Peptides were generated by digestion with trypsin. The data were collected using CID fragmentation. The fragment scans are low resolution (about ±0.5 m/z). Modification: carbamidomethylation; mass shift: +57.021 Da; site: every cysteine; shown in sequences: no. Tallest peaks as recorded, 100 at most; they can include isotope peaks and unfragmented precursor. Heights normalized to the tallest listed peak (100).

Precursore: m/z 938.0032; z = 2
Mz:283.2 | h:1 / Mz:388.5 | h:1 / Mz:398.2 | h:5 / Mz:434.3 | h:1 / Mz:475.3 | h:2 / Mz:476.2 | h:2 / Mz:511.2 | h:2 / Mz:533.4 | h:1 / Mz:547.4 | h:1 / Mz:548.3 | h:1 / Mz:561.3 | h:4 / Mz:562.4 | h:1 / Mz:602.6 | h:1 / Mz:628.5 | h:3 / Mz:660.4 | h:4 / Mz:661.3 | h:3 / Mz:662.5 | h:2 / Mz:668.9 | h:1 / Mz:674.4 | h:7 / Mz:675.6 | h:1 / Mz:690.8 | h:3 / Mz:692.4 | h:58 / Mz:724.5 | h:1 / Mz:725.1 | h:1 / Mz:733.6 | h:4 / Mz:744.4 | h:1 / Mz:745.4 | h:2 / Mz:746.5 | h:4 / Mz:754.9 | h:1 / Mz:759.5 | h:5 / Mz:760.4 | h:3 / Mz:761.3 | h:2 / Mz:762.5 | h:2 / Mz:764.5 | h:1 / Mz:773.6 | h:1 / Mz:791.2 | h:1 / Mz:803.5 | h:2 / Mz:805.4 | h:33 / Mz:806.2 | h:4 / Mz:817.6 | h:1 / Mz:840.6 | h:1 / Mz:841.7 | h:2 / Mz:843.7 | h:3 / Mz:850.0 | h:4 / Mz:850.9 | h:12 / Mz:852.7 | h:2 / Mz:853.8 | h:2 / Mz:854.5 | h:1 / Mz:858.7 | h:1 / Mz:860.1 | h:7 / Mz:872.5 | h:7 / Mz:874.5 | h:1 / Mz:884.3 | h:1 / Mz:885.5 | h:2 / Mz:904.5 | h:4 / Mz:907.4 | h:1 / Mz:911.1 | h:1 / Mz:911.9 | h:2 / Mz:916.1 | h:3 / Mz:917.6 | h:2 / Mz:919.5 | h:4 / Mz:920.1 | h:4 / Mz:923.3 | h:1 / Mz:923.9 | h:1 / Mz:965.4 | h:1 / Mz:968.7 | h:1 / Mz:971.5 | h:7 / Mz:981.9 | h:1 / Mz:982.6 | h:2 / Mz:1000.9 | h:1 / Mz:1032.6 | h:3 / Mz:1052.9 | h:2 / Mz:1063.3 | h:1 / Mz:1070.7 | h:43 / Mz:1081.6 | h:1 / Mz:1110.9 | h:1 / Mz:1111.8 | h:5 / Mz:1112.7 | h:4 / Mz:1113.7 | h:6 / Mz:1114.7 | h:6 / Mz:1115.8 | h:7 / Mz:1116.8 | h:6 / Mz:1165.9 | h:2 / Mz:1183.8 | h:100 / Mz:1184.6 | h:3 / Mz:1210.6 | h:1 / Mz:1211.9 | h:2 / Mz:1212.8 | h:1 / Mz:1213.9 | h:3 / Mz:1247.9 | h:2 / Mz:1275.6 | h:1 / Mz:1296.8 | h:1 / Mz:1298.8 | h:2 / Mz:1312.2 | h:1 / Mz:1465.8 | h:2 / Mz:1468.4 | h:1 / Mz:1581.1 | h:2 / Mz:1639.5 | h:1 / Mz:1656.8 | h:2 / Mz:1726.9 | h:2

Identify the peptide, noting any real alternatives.
[+43.0058]-LLTTRSQQVLPNADYL
P(correct): 0.90

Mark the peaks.
b5 628.5, y6-H2O 674.4, y6-H2O isotope 675.6, y6 692.4, y14++ 803.5, y7 805.4, y15-H2O++ 850.9, y15++ 860.1, y8 904.5, b8 971.5, y9 1032.6, b9 1070.7, b10 1183.8, b15-NH3 1726.9

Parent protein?
Isochorismatase (dhbB, P45743), residues 297 to 312.

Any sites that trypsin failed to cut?
The chain stayed uncut after R5, which makes 1.